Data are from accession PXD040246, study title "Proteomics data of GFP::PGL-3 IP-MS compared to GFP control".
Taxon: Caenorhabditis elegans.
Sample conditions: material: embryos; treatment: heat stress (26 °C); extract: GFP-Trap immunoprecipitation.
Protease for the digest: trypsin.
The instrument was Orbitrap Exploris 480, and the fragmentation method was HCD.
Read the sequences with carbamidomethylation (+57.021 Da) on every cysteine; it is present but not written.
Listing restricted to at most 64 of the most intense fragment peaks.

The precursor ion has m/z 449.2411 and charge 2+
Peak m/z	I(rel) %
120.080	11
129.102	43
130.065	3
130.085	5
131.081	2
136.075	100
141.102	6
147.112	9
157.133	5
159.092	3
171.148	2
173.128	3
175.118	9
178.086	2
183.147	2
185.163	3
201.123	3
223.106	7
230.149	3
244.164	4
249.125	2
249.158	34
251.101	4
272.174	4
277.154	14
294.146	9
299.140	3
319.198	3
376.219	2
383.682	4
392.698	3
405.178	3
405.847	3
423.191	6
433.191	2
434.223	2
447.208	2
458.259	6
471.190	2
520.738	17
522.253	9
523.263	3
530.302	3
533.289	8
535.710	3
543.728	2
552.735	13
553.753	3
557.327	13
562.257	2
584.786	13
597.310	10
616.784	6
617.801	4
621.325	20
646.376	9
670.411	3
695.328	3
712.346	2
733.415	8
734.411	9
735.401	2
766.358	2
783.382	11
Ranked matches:
* YLVVEM[Oxidation]K (prob. 99%)
Modified residues: oxidation on M6
Chemical formula: C41H68N8O12S
Share of listed intensity explained: 56%
Bond coverage: 6 of 6
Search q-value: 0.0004
Precursor neutral mass: 896.468 Da
Residues whose order the peaks leave open: none
Assignments: 129.10 (y1-H2O), 130.09 (y1-NH3), 136.08 (immonium Y), 147.11 (y1), 230.15 (y2-CH4SO), 249.16 (a2), 277.15 (b2), 294.15 (y2), 376.22 (b3), 405.18 (y3-H2O), 423.19 (y3), 458.26 (y4-CH4SO), 522.25 (y4), 557.33 (y5-CH4SO), 621.33 (y5), 670.41 (y6-CH4SO), 734.41 (y6)